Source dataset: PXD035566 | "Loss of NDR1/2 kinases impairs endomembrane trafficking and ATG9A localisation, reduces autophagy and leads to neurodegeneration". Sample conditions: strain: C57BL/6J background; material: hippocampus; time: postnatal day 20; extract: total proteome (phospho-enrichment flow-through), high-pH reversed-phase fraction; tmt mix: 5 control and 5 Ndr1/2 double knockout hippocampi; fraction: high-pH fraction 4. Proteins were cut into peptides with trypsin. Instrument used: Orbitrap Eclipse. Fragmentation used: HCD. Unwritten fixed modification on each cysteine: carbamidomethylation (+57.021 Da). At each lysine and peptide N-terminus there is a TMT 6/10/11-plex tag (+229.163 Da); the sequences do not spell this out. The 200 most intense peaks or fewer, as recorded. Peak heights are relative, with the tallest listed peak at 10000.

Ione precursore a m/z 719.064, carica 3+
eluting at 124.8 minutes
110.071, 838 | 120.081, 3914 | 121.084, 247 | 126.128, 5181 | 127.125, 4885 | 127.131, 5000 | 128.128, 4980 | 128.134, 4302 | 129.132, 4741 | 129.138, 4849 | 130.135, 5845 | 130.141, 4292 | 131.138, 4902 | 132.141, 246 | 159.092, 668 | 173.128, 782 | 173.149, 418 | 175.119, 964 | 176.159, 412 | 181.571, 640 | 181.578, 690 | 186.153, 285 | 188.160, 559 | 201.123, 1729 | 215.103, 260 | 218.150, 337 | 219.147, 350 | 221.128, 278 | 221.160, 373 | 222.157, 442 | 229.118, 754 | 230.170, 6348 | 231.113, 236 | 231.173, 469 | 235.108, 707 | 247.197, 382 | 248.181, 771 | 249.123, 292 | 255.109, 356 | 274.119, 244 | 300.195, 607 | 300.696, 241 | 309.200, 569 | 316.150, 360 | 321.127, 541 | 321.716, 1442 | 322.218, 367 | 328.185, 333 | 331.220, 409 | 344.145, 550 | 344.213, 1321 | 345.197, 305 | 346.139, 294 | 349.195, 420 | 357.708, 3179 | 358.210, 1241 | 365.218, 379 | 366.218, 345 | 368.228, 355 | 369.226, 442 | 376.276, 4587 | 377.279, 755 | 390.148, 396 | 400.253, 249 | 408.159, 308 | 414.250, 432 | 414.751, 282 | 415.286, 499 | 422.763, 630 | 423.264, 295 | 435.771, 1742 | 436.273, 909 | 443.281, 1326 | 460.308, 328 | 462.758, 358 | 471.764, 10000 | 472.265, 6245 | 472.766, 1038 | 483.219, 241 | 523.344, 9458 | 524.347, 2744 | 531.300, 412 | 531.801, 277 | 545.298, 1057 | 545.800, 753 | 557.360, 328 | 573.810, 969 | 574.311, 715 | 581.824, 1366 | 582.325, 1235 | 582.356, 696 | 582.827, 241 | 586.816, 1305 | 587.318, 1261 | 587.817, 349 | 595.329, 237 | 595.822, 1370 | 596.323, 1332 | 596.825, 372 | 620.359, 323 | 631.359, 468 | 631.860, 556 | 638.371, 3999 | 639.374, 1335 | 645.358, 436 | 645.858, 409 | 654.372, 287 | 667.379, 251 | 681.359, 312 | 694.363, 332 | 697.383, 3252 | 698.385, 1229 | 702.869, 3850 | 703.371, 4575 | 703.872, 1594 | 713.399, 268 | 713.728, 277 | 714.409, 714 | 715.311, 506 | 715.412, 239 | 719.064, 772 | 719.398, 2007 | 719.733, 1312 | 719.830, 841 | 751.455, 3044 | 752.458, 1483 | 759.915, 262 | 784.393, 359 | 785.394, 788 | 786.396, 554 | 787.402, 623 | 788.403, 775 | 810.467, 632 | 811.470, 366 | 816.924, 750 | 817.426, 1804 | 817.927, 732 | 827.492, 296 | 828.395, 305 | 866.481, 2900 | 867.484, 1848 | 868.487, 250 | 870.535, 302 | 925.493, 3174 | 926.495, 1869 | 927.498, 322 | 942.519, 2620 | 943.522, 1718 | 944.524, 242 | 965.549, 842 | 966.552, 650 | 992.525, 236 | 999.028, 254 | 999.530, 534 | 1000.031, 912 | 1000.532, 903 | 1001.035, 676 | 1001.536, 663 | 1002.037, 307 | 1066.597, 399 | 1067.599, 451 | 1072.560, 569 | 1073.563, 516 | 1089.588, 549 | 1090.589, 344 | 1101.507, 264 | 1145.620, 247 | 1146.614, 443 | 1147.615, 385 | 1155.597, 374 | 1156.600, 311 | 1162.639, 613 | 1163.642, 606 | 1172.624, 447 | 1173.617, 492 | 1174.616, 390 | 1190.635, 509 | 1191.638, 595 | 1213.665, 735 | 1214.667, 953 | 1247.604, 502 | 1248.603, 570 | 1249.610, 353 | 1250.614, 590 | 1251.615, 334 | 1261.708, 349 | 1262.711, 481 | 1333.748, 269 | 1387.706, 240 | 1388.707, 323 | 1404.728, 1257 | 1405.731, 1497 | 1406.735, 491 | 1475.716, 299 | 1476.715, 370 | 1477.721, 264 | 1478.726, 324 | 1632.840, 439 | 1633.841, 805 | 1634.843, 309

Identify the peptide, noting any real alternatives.
#1 NVRDLDFTVDLDFK [99%]

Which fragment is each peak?
y1 +K: 376.276
y2 +F: 523.344
y3 +D: 638.371
y4 +L: 751.455
y5 +D: 866.481
y6 +V: 965.549
y7 +T: 1066.597
y8 +F: 1213.665
b1 +N: 344.213
b2 +V: 443.281
b3²⁺ +R: 300.195
b4 +D: 714.409
b4²⁺: 357.708
b5 +L: 827.492
b5²⁺: 414.250
b6 +D: 942.519
b6²⁺: 471.764
b7 +F: 1089.588
b7²⁺: 545.298
b8 +T: 1190.635
b8²⁺: 595.822
b9²⁺ +V: 645.358
b10 +D: 1404.728
b10²⁺: 702.869
b12 +LD: 1632.840
b12²⁺: 816.924
y3-H2O: 620.359
b3-NH3: 582.356
b4-NH3: 697.383
b4-NH3²⁺: 349.195
b5-NH3: 810.467
b6-NH3: 925.493
b6-H2O²⁺: 462.758
b7-NH3: 1072.560
b8-H2O: 1172.624
b8-NH3: 1173.617
b8-H2O²⁺: 586.816
b10-NH3: 1387.706
a2: 415.286
a8: 1162.639
parent³⁺: 719.064
internal-TV-CO: 173.128
internal-TV: 201.123
internal-VD: 215.103
internal-FT-CO: 221.128
internal-DL: 229.118
internal-FT-H2O: 231.113
internal-FT: 249.123
internal-TVD: 316.150
internal-VDL: 328.185
internal-DLD: 344.145
immonium F: 120.081
tag ion: 230.170
reporter ion: 126.128
reporter ion: 127.125
reporter ion: 127.131
reporter ion: 128.128
reporter ion: 128.134
reporter ion: 129.132
reporter ion: 129.138
reporter ion: 130.135
reporter ion: 130.141
reporter ion: 131.138
immonium F iso1: 121.084
reporter ion iso1: 132.141
tag ion iso1: 231.173
b3²⁺ iso1: 300.696
b4²⁺ iso1: 358.210
y1 iso1: 377.279
b5²⁺ iso1: 414.751
b6²⁺ iso1: 472.265
b6²⁺ iso2: 472.766
y2 iso1: 524.347
b7²⁺ iso1: 545.800
b8-H2O²⁺ iso1: 587.318
b8-H2O²⁺ iso2: 587.817
b8²⁺ iso1: 596.323
b8²⁺ iso2: 596.825
y3 iso1: 639.374
b9²⁺ iso1: 645.858
b4-NH3 iso1: 698.385
b10²⁺ iso1: 703.371
b10²⁺ iso2: 703.872
b4 iso1: 715.412
y4 iso1: 752.458
b5-NH3 iso1: 811.470
y5 iso1: 867.484
y5 iso2: 868.487
b6-NH3 iso1: 926.495
b6-NH3 iso2: 927.498
b6 iso1: 943.522
b6 iso2: 944.524
y6 iso1: 966.552
y7 iso1: 1067.599
b7-NH3 iso1: 1073.563
b7 iso1: 1090.589
a8 iso1: 1163.642
b8-NH3 iso1: 1174.616
b8 iso1: 1191.638
y8 iso1: 1214.667
b10-NH3 iso1: 1388.707
b10 iso1: 1405.731
b10 iso2: 1406.735
b12 iso1: 1633.841
b12 iso2: 1634.843

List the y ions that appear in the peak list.
y1, y2, y3, y4, y5, y6, y7 and y8.

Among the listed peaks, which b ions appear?
b1, b2, b3, b4, b5, b6, b7, b8, b9, b10 and b12.

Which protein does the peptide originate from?
Protein arginine N-methyltransferase 8 (Prmt8, Q6PAK3), residues 366 to 379.

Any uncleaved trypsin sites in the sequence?
1, C-terminal to R3.